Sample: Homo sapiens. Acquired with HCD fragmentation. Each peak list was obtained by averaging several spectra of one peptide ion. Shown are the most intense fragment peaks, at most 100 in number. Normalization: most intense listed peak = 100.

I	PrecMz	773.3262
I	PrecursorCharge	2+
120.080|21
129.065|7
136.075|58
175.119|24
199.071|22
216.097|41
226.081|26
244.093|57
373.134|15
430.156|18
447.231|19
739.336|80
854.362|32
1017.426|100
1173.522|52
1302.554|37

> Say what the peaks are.
175.119 [y1 +R]; 447.231 [y4 +NTG]; 739.336 [y6 +YE]; 854.362 [y7 +D]; 1017.426 [y8 +Y]; 1173.522 [y10 +GV]; 1302.554 [y11 +E]; 244.093 [b2 +NE]; 373.134 [b3 +E]; 430.156 [b4 +G]; 226.081 [b2-18]; 216.097 [a2]; 136.075 [imm Y]

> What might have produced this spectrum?
NEEGVYDYENTGR
Match confidence: near certain